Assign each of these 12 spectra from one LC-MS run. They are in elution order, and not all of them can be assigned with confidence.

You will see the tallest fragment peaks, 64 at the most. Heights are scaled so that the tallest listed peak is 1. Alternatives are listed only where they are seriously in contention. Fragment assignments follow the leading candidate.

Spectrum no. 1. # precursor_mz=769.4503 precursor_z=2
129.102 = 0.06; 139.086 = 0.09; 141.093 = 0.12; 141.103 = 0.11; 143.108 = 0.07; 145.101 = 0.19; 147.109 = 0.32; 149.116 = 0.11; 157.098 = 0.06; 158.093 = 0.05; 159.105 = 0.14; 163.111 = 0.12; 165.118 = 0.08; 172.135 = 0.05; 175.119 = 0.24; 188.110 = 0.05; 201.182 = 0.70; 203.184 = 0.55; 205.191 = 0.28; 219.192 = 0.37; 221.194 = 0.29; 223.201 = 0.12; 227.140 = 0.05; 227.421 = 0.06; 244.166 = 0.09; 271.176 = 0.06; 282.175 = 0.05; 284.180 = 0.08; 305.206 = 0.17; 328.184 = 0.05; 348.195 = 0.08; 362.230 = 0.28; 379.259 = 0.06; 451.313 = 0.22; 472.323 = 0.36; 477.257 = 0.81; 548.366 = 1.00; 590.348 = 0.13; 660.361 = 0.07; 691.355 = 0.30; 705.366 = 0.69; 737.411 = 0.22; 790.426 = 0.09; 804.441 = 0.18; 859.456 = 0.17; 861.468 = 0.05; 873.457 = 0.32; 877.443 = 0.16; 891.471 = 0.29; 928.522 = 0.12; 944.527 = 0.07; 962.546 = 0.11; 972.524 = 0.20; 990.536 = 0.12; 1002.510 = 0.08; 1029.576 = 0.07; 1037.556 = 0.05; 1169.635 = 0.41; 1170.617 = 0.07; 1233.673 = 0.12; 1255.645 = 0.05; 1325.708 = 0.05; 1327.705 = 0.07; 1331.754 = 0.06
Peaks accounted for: no ion series assigned
Best candidate: unassigned

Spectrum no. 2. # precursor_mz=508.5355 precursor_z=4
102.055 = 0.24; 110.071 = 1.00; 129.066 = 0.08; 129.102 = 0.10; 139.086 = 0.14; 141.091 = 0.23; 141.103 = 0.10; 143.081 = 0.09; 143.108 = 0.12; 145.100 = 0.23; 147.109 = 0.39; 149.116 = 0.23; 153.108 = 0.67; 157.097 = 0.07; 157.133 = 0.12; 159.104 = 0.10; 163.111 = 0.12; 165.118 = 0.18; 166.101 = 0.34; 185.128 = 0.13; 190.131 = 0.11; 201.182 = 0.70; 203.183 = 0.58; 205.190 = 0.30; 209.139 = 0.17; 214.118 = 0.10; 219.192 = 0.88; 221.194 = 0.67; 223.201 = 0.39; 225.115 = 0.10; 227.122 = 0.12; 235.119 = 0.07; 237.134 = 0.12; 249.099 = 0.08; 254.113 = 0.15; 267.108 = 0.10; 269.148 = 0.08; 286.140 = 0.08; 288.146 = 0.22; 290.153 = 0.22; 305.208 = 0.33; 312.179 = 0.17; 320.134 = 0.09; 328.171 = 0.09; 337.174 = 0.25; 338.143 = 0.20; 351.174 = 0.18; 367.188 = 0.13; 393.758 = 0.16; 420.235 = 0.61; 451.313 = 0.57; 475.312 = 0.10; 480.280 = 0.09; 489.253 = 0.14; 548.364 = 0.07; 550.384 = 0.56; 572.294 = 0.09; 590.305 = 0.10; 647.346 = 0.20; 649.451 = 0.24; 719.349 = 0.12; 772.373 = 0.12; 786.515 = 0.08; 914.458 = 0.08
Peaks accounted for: 451.313 is y1 +K[iTRAQ8plex]; 550.384 is y2 +V; 649.451 is y3 +V; 786.515 is y4 +H; 393.758 is y4++; 420.235 is b1 +[iTRAQ8plex]-D; 489.253 is b2 +S[Dehydrated]; 590.305 is b3 +T; 719.349 is b4 +E; 572.294 is b3-H2O; 772.373 is b5-H2O; 914.458 is b7-H2O; 214.118 is AAA internal; 320.134 is AEH-H2O internal; 338.143 is AEH internal; 102.055 is immonium E; 110.071 is immonium H
Best candidate: [iTRAQ8plex]-DS[Dehydrated]TEAAAIAEHVVK[iTRAQ8plex]
Confidence in the match: 55%
Alternative assignments: [iTRAQ8plex]-DST[Dehydrated]EAAAIAEHVVK[iTRAQ8plex] [30%]

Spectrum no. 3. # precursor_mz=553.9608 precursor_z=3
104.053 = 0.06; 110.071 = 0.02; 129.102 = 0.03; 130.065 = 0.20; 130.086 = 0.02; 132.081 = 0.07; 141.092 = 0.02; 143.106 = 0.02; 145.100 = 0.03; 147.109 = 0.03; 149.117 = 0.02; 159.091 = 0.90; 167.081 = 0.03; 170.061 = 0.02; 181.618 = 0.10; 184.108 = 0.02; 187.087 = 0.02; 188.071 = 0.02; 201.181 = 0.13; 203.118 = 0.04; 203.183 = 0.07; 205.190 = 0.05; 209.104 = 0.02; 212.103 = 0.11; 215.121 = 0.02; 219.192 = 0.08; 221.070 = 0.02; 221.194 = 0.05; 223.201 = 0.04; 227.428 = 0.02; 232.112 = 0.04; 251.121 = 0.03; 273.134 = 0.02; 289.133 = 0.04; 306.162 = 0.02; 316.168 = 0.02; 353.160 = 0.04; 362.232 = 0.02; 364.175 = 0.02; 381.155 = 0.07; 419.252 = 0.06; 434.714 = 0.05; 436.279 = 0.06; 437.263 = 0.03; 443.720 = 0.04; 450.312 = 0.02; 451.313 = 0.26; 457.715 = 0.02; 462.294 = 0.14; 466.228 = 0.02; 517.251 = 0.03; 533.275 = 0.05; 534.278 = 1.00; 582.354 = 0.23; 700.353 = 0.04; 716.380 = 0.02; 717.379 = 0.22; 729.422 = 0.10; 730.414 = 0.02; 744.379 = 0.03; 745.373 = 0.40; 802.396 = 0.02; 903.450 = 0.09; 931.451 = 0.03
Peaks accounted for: 451.313 is y1 +K[iTRAQ8plex]; 582.354 is y2 +M; 729.422 is y3 +F; 362.232 is b1 +[iTRAQ8plex]-G; 534.278 is b2 +D[Carbamidomethyl]; 745.373 is b4 +PN; 931.451 is b5 +W; 717.379 is a4; 903.450 is a5; 184.108 is PN-CO internal; 212.103 is PN internal; 104.053 is immonium M; 159.091 is immonium W
Best candidate: [iTRAQ8plex]-GD[Carbamidomethyl]PNWFMK[iTRAQ8plex]
Confidence in the match: 70%
Alternative assignments: n/a

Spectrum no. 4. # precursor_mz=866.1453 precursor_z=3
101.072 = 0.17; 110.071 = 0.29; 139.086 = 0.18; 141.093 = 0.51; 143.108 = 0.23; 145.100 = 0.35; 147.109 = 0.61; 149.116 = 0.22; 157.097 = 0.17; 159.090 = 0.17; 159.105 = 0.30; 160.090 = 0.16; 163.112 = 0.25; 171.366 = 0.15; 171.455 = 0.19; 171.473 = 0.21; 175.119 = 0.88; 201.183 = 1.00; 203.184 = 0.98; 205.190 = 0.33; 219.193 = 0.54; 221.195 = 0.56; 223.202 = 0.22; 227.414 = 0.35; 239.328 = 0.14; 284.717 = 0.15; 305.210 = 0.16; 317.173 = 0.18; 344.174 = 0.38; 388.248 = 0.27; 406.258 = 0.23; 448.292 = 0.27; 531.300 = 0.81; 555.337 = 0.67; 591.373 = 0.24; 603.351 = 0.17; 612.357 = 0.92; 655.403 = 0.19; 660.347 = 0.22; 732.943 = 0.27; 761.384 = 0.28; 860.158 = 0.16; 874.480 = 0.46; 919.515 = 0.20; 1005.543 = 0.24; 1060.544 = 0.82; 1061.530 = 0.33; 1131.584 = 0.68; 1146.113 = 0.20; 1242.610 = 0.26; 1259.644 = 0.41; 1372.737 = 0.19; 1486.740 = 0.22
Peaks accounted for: 175.119 is y1 +R; 531.300 is y4 +GIW; 660.347 is y5 +E; 761.384 is y6 +T; 874.480 is y7 +L; 1060.544 is y9 +GE; 1131.584 is y10 +A; 1259.644 is y11 +Q; 1372.737 is y12 +I; 1486.740 is y13 +N; 406.258 is b1 +[iTRAQ8plex]-T; 448.292 is b3++ +GK[iTRAQ8plex]; 555.337 is b5++ +VD; 612.357 is b6++ +N; 732.943 is b8++ +IQ; 344.174 is y2-NH3; 1242.610 is y11-NH3; 603.351 is b6-H2O++; 860.158 is p-NH3+++; 101.072 is immonium Q; 159.090 is immonium W; 305.210 is cleaved tag
Best candidate: [iTRAQ8plex]-TGK[iTRAQ8plex]VDNIQAGELTEGIWR at M+1
Confidence in the match: 99%
Alternative assignments: n/a
Mods: an iTRAQ 8-plex tag on the N-terminus and an iTRAQ 8-plex tag on K3; Protein's organism: Capra hircus

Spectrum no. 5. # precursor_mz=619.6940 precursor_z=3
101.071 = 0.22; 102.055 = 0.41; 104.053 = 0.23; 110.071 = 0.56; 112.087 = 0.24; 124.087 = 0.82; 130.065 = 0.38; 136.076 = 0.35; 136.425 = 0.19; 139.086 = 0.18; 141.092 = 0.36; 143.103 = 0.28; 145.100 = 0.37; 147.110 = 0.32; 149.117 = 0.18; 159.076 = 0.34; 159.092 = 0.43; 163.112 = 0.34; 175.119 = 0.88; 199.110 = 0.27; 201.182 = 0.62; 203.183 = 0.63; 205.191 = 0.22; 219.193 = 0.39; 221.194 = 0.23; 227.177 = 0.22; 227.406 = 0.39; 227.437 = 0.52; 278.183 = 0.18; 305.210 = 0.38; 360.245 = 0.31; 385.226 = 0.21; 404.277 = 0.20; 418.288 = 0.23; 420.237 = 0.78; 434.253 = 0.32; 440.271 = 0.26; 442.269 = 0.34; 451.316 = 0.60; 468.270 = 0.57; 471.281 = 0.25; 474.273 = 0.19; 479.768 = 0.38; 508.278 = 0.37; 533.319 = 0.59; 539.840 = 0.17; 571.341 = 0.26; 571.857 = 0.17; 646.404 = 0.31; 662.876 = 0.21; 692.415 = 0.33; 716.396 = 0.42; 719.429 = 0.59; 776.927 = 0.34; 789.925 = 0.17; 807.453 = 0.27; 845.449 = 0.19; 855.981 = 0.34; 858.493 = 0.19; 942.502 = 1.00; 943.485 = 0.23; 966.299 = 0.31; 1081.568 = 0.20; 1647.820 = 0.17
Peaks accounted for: 175.119 is y1 +R; 474.273 is y3 +E[Carbamidomethyl]L; 716.396 is y5 +LE; 845.449 is y6 +E; 942.502 is y7 +P; 662.876 is y10++ +LLR; 719.429 is y11++ +I; 420.237 is b1 +[iTRAQ8plex]-D; 533.319 is b2 +I; 646.404 is b3 +L; 571.341 is b7++; 692.415 is b9++ +LE; 1081.568 is y8-NH3; 776.927 is b10-NH3++; 102.055 is immonium E; 112.087 is immonium R-NH3
Best candidate: [iTRAQ8plex]-DILLRPELEE[Carbamidomethyl]LR
Confidence in the match: 70%
Alternative assignments: n/a

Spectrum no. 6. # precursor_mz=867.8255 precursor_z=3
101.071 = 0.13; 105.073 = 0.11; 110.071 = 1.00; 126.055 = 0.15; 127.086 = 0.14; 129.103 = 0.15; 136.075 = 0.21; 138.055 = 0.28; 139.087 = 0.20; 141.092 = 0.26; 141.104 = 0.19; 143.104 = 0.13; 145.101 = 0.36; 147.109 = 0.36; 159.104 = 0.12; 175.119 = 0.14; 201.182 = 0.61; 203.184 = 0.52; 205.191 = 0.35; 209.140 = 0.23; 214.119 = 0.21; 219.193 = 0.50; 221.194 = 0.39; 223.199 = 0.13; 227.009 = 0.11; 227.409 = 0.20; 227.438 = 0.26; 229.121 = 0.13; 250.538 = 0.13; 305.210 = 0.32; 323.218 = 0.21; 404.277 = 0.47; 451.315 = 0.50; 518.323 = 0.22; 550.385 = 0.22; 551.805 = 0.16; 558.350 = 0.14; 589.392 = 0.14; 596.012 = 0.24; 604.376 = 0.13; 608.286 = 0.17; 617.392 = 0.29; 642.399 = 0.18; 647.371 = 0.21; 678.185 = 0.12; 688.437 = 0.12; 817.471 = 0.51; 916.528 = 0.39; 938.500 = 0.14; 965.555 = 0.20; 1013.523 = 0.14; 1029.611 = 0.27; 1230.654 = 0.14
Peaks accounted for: 451.315 is y1 +K[iTRAQ8plex]; 965.555 is y6; 551.805 is y7++ +H; 1230.654 is y9 +GA; 404.277 is b1 +[iTRAQ8plex]-V; 518.323 is b2 +N; 617.392 is b3 +V; 688.437 is b4 +A; 817.471 is b5 +E; 916.528 is b6 +V; 1029.611 is b7 +L; 589.392 is a3; 101.071 is immonium Q; 110.071 is immonium H; 305.210 is cleaved tag
Best candidate: [iTRAQ8plex]-VNVAEVLVNQGAHVDAQTK[iTRAQ8plex] at M+1
Confidence in the match: 95%
Alternative assignments: n/a
Mods: an iTRAQ 8-plex tag on the N-terminus and an iTRAQ 8-plex tag on K19

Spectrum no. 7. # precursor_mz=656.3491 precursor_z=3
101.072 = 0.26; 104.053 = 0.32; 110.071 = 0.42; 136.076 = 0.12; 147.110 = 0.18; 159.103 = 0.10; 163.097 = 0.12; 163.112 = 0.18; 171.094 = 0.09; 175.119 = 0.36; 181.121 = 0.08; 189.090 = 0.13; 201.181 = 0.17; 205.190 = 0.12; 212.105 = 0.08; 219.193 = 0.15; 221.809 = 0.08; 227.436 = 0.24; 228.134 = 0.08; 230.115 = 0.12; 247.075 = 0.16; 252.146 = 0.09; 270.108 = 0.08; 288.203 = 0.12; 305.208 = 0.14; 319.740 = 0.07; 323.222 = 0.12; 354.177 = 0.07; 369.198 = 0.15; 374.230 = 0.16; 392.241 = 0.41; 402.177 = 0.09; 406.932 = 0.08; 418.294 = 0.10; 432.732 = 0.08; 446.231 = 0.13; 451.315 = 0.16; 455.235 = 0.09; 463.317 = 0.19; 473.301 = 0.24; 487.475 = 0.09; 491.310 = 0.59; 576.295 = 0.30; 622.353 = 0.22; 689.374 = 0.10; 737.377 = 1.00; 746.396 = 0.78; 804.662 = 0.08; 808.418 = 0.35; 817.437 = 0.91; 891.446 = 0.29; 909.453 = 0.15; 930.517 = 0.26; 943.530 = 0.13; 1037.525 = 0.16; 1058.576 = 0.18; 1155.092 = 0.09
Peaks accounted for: 175.119 is y1 +R; 288.203 is y2 +L; 576.295 is y4 +NC[Propionamide]; 689.374 is y5 +L; 746.396 is y6 +G; 817.437 is y7 +A; 930.517 is y8 +I; 1058.576 is y9 +Q; 392.241 is b1 +[iTRAQ8plex]-S; 491.310 is b2 +V; 622.353 is b3 +M; 737.377 is b4 +D; 808.418 is b5 +A; 909.453 is b6 +T; 1037.525 is b7 +Q; 473.301 is b2-H2O; 891.446 is b6-H2O; 463.317 is a2; 212.105 is TQ-H2O internal; 228.134 is LN internal; 230.115 is TQ internal; 247.075 is MD internal; 402.177 is LNC[Propionamide] internal; 101.072 is immonium Q; 104.053 is immonium M
Best candidate: [iTRAQ8plex]-SVMDATQIAGLNC[Propionamide]LR
Confidence in the match: 75%
Alternative assignments: n/a

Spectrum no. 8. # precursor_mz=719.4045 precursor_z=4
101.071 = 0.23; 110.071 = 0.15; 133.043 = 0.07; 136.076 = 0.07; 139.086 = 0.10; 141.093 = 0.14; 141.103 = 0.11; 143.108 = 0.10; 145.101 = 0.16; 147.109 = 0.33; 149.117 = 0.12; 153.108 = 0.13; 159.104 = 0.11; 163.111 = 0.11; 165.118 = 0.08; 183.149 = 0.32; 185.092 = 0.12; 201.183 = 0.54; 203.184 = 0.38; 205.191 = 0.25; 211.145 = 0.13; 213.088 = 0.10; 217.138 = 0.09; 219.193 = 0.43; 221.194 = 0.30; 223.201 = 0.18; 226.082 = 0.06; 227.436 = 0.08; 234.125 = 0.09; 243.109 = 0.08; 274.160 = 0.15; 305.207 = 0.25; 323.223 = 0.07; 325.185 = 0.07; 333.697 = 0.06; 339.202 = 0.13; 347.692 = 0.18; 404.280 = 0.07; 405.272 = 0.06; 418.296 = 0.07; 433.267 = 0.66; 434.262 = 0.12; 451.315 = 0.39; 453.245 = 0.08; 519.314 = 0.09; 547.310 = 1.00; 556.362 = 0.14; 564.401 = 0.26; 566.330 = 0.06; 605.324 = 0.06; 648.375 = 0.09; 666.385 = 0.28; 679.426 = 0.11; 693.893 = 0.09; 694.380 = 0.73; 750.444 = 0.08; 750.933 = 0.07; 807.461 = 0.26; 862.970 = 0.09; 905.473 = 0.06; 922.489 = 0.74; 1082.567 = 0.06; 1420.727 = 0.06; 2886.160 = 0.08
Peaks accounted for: 451.315 is y1 +K[iTRAQ8plex]; 564.401 is y2 +L; 679.426 is y3 +D; 556.362 is y4++ +K[iTRAQ8plex]; 693.893 is y6++ +C[Carbamidomethyl]D; 750.444 is y7++ +L; 433.267 is b1 +[iTRAQ8plex]-Q; 547.310 is b2 +N; 694.380 is b3 +F; 807.461 is b4 +I; 922.489 is b5 +D; 862.970 is y9-NH3++; 405.272 is a1; 519.314 is a2; 666.385 is a3; 183.149 is PL-CO internal; 185.092 is DP-CO internal; 211.145 is PL internal; 213.088 is DP internal; 243.109 is QN internal; 339.202 is PLQ internal; 453.245 is PLQN internal; 566.330 is PLQNL internal; 101.071 is immonium Q; 133.043 is immonium C(cam)
Best candidate: [iTRAQ8plex]-QNFIDPLQNLC[Carbamidomethyl]DK[iTRAQ8plex]DLK[iTRAQ8plex] at M+1
Confidence in the match: 95%
Alternative assignments: n/a
Mods: an iTRAQ 8-plex tag on the N-terminus, carbamidomethylation on C11, an iTRAQ 8-plex tag on K13 and an iTRAQ 8-plex tag on K16

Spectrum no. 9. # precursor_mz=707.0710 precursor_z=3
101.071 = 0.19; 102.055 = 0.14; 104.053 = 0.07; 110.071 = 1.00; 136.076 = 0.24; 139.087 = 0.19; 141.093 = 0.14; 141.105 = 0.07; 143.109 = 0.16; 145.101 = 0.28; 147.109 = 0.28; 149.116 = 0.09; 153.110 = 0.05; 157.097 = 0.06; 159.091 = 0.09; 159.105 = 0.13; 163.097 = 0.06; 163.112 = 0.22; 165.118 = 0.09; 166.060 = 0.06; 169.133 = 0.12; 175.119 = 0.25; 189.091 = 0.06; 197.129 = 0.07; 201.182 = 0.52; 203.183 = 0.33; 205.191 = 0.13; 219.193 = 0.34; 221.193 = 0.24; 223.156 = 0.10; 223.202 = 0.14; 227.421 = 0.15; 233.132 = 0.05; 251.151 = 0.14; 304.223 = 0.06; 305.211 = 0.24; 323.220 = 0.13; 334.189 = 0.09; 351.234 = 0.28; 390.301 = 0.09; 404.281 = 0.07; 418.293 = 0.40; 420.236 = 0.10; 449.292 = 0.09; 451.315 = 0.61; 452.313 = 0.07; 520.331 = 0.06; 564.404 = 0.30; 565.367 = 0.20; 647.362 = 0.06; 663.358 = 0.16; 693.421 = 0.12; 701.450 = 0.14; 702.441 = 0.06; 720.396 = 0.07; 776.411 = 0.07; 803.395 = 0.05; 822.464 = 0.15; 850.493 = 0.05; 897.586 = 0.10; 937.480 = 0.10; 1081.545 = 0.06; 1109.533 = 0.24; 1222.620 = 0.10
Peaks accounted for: 451.315 is y1 +K[iTRAQ8plex]; 564.404 is y2 +L; 701.450 is y3 +H; 351.234 is y3++; 897.586 is y5 +PV; 449.292 is y5++; 418.293 is b1 +[iTRAQ8plex]-L; 565.367 is b2 +F; 693.421 is b3 +Q; 822.464 is b4 +E; 937.480 is b5 +D; 1109.533 is b7 +N[Deamidated]G; 1222.620 is b8 +I; 390.301 is a1; 1081.545 is a7; 101.071 is immonium Q; 102.055 is immonium E; 110.071 is immonium H; 305.211 is cleaved tag
Best candidate: [iTRAQ8plex]-LFQEDN[Deamidated]GIPVHLK[iTRAQ8plex]
Confidence in the match: 90%
Alternative assignments: n/a
Mods: an iTRAQ 8-plex tag on the N-terminus, deamidation on N6 and an iTRAQ 8-plex tag on K13

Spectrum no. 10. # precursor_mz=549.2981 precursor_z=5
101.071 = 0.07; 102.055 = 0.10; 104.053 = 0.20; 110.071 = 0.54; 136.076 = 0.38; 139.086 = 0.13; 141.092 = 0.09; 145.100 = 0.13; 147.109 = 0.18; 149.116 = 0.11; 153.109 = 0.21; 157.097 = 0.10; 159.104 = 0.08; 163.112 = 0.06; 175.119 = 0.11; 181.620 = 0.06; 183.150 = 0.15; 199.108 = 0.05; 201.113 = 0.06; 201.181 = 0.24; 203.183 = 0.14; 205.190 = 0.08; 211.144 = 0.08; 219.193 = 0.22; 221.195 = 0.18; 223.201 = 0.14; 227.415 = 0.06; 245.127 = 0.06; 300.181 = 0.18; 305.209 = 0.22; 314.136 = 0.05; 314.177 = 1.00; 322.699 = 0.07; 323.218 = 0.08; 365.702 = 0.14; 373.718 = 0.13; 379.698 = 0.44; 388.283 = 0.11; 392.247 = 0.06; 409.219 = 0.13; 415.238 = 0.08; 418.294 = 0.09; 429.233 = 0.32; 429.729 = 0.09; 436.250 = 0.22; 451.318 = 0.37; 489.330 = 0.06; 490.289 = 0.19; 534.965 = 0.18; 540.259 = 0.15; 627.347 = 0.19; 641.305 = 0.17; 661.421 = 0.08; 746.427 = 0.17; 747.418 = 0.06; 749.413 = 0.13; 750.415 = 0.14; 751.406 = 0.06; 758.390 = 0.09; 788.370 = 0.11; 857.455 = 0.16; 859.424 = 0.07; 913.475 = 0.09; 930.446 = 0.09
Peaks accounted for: 175.119 is y1 +R; 409.219 is y3 +FS; 540.259 is y4 +M; 641.305 is y5 +T; 490.289 is b3 +[iTRAQ8plex]-GAG; 627.347 is b4 +H; 314.177 is b4++; 758.390 is b5 +M; 379.698 is b5++; 857.455 is b6 +V; 429.233 is b6++; 534.965 is b10+++; 245.127 is y2-NH3; 314.136 is PTD internal; 746.427 is PTDK[iTRAQ8plex] internal; 101.071 is immonium Q; 104.053 is immonium M; 110.071 is immonium H; 305.209 is cleaved tag
Best candidate: [iTRAQ8plex]-GAGHMVPTDK[iTRAQ8plex]P[Oxidation]QAALTMFSR at M+3
Confidence in the match: 35%
Alternative assignments: [iTRAQ8plex]-GAGHMVP[Oxidation]TDK[iTRAQ8plex]PQAALTMFSR at M+3 [30%]

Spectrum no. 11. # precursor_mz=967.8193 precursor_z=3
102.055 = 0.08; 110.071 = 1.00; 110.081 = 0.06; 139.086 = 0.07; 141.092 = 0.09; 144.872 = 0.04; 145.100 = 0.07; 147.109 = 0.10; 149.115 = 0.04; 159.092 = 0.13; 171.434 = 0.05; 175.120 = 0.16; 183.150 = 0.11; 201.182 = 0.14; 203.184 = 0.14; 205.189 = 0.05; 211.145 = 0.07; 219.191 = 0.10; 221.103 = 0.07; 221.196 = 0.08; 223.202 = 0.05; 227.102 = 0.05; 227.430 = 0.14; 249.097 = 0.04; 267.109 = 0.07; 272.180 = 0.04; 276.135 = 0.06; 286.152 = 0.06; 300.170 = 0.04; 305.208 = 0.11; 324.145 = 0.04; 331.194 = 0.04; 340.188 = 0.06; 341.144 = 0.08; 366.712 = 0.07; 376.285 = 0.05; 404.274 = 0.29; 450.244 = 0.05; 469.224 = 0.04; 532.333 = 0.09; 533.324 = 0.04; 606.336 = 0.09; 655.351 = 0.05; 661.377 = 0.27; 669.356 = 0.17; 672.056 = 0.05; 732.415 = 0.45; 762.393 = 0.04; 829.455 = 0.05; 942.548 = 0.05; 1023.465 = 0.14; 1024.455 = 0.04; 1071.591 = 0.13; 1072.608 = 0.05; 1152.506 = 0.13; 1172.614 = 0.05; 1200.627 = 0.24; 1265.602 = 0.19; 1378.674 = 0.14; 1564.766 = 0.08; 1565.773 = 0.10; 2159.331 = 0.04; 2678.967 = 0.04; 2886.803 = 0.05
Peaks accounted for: 175.120 is y1 +R; 450.244 is y3 +FQ; 606.336 is y5 +GV; 1023.465 is y8 +C[Carbamidomethyl]NE[Methyl]; 1152.506 is y9 +E; 1265.602 is y10 +I; 1378.674 is y11 +I; 1564.766 is y12 +W; 404.274 is b1 +[iTRAQ8plex]-V; 532.333 is b2 +Q; 661.377 is b3 +E; 732.415 is b4 +A; 942.548 is b6 +PI; 1071.591 is b7 +E; 1200.627 is b8 +E; 669.356 is b9++ +H; 762.393 is b10++ +W; 286.152 is y2-NH3; 376.285 is a1; 183.150 is PI-CO internal; 211.145 is PI internal; 249.097 is EH-H2O internal; 267.109 is EH internal; 276.135 is FQ internal; 300.170 is WI internal; 324.145 is HW internal; 340.188 is PIE internal; 469.224 is PIEE internal; 102.055 is immonium E; 110.071 is immonium H; 159.092 is immonium W; 1565.773 is y12 isotope
Best candidate: [iTRAQ8plex]-VQEAPIEEHWIIEC[Carbamidomethyl]NE[Methyl]GVFQR
Confidence in the match: 85%
Alternative assignments: n/a
Mods: an iTRAQ 8-plex tag on the N-terminus, carbamidomethylation on C14 and methylation on E16

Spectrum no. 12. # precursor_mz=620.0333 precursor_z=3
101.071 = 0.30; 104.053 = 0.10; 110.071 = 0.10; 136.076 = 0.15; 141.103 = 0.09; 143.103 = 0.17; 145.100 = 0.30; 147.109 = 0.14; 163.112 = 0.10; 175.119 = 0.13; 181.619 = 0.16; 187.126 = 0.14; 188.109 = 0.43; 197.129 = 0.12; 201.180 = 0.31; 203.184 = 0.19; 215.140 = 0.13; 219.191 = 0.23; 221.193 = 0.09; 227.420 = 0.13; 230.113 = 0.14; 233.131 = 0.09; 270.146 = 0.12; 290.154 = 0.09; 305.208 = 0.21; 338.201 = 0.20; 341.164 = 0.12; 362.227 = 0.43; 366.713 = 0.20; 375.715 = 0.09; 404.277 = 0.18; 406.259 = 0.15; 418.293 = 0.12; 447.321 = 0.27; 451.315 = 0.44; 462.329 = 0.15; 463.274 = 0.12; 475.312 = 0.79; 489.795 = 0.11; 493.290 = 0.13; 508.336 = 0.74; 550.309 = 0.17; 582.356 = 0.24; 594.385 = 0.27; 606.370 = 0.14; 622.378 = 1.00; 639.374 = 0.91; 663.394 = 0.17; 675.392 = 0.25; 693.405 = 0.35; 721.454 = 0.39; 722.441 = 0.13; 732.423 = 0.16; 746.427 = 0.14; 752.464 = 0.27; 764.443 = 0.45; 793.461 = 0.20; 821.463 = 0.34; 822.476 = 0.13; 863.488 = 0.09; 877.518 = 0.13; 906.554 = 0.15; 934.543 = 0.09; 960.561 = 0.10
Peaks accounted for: 451.315 is y1 +K[iTRAQ8plex]; 639.374 is y2 +M[Carbamidomethyl]; 752.464 is y3 +L; 406.259 is b1 +[iTRAQ8plex]-T; 493.290 is b2 +S; 606.370 is b3 +L; 693.405 is b4 +S; 764.443 is b5 +A; 877.518 is b6 +L; 863.488 is y4-NH3; 675.392 is b4-H2O; 746.427 is b5-H2O; 960.561 is b7-H2O; 101.071 is immonium Q; 104.053 is immonium M
Best candidate: [iTRAQ8plex]-TSLSALTQLM[Carbamidomethyl]K[iTRAQ8plex]
Confidence in the match: 75%
Alternative assignments: n/a

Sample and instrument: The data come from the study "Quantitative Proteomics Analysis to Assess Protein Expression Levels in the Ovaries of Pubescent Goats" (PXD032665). Species: Capra hircus. Enzyme used for proteolysis: trypsin. These spectra were measured on Q Exactive HF.